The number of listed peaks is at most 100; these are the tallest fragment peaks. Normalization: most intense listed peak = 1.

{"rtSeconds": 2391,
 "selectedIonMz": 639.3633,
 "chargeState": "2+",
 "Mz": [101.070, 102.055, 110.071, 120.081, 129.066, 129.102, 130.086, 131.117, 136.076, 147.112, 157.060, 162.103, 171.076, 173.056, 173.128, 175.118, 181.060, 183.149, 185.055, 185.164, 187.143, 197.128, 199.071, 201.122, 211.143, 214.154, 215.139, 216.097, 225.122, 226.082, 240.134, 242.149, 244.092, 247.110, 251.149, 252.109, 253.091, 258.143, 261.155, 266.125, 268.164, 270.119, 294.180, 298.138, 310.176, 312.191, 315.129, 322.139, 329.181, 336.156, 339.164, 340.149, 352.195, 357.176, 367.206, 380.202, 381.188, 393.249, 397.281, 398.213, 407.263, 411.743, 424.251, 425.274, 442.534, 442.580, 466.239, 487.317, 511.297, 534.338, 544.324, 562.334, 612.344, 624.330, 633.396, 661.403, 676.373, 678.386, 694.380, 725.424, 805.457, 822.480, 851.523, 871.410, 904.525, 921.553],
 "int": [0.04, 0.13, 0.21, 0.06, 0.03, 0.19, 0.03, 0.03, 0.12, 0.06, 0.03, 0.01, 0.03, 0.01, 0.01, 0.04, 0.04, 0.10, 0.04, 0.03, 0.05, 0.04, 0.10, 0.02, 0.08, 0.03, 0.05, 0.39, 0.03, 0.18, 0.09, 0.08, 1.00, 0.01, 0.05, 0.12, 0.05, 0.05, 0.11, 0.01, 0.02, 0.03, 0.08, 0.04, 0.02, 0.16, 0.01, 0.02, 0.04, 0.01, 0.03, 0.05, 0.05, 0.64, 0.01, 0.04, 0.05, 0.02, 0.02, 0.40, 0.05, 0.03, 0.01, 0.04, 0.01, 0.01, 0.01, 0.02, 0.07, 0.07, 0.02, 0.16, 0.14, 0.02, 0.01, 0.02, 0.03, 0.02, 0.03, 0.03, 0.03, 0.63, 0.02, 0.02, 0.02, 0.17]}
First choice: NEIVPITIHNK (firm, 99%)
PTMs: none
Elemental formula: C57H96N16O17
Matched intensity: 79%
Cleavages seen: 9 of 10
Protein: Acetyl-CoA C-acetyltransferase (HMPREF9195_01621, A0AA87TEM2)
Position in protein: 200-210
Identified fragments: immonium E at 102.055 | immonium H at 110.071 | y1-H2O at 129.102 | y1-NH3 at 130.086 | y1 at 147.112 | int PI-CO at 183.149 | int IT-CO at 187.143 | int VP at 197.128 | int PI at 211.143 | int IT at 215.139 | a2 at 216.097 | b2-H2O at 226.082 | b2 at 244.092 | int IH at 251.149 | int HN at 252.109 | y2 at 261.155 | int PIT-H2O at 294.180 | int PIT at 312.191 | a3 at 329.181 | b3-H2O at 339.164 | b3-NH3 at 340.149 | int TIH at 352.195 | b3 at 357.176 | y3-H2O at 380.202 | y3-NH3 at 381.188 | y3 at 398.213 | y7^2+ at 411.743 | int PITI at 425.274 | int TIHN at 466.239 | y4 at 511.297 | int PITIH at 562.334 | y5 at 612.344 | int PITIHN at 676.373 | y6 at 725.424 | y7-NH3 at 805.457 | y7 at 822.480 | y8-NH3 at 904.525 | y8 at 921.553

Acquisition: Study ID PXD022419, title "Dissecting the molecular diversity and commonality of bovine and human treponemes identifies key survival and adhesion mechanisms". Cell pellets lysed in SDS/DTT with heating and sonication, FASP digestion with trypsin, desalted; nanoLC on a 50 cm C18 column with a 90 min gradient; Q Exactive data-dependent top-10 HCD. Conditions of this sample: material: cell pellet. Proteins were digested with trypsin. The mass spectrometer used for acquisition was Q Exactive.